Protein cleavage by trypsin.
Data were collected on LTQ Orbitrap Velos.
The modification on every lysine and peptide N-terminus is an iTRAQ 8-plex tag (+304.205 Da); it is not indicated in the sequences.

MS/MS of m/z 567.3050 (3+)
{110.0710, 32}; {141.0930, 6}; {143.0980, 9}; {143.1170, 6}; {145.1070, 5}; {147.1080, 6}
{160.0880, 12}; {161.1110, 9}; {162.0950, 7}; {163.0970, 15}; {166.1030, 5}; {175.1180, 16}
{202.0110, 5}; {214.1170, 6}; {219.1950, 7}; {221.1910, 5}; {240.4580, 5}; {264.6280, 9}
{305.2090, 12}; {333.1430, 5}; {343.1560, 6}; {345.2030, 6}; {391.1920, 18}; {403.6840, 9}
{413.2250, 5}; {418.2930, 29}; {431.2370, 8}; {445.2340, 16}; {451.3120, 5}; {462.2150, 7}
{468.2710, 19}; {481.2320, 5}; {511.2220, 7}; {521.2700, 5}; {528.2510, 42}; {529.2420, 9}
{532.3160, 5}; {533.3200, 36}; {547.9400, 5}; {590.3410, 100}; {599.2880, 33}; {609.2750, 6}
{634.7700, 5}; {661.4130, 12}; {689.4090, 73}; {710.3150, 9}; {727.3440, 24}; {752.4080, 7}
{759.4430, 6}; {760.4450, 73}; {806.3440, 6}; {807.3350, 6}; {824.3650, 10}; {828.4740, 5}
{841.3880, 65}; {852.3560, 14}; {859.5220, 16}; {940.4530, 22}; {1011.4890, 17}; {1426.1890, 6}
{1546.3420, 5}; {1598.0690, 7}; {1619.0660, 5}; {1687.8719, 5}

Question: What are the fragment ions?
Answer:
- 391.1920: y3 +TRD
- 528.2510: y4 +H
- 264.6280: y4^2
- 599.2880: y5 +A
- 727.3440: y6 +Q
- 841.3880: y7 +N
- 940.4530: y8 +V
- 1011.4890: y9 +A
- 418.2930: b1 +L
- 533.3200: b2 +N(deam)
- 590.3410: b3 +G
- 689.4090: b4 +V
- 760.4450: b5 +A
- 511.2220: y4-17
- 710.3150: y6-17
- 824.3650: y7-17
- 462.2150: y8-17^2
- 661.4130: a4
- 214.1170: int(VN)
- 343.1560: int(N(deam)GVA)
- 110.0710: immonium H
- 305.2090: whole tag

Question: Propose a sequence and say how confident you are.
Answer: LN(deam)GVAVNQAHTRD
Estimated confidence: secure

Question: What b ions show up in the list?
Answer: b1, b2, b3, b4 and b5.

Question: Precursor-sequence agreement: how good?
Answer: The calculated m/z equals 567.3058; accordingly, the error equals -1.4 ppm.

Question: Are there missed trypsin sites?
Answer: Uncut after R12; total 1.

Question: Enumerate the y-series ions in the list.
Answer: y3, y4, y5, y6, y7, y8 and y9.